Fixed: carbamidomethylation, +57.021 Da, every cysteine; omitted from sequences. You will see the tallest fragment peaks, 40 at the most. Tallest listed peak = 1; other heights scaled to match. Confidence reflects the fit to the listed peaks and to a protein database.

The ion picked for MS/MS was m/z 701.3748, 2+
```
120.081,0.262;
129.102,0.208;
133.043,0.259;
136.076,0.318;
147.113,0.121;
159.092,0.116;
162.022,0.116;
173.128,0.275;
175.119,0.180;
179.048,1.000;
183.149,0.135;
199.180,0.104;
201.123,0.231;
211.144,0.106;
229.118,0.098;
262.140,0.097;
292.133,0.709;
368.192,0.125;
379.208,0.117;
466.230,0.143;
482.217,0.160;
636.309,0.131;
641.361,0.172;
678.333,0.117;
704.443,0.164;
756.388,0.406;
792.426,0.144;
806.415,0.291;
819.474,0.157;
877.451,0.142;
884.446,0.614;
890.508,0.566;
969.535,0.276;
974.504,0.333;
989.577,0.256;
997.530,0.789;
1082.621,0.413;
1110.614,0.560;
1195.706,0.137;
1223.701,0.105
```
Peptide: REELLDQLILC
Est. probability: 99%
Modified residues: only the fixed ones
Chemical formula: C60H104N16O20S
Precursor error: +1.2 ppm
Intensity explained: 54%
Backbone bonds with an ion: 6 of 10
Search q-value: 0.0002
Precursor neutral mass: 1400.735 Da
Order taken from the database: R1-L5
Assigned peaks:
```
120.081,0.262 ?;
129.102,0.208 ?;
133.043,0.259 Imm-C(cam);
136.076,0.318 ?;
147.113,0.121 ?;
159.092,0.116 ?;
162.022,0.116 ?;
173.128,0.275 ?;
175.119,0.180 ?;
179.048,1.000 y1;
183.149,0.135 ?;
199.180,0.104 ?;
201.123,0.231 int(LD-CO);
211.144,0.106 ?;
229.118,0.098 int(LD);
262.140,0.097 ?;
292.133,0.709 y2;
368.192,0.125 ?;
379.208,0.117 ?;
466.230,0.143 ?;
482.217,0.160 ?;
636.309,0.131 ?;
641.361,0.172 b5;
678.333,0.117 ?;
704.443,0.164 ?;
756.388,0.406 b6;
792.426,0.144 ?;
806.415,0.291 ?;
819.474,0.157 ?;
877.451,0.142 ?;
884.446,0.614 b7;
890.508,0.566 ?;
969.535,0.276 y8-H2O;
974.504,0.333 ?;
989.577,0.256 ?;
997.530,0.789 b8;
1082.621,0.413 a9;
1110.614,0.560 b9;
1195.706,0.137 a10;
1223.701,0.105 b10
```

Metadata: Protein digestion was performed with trypsin. MS/MS on Orbitrap Exploris 480, fragmentation by HCD.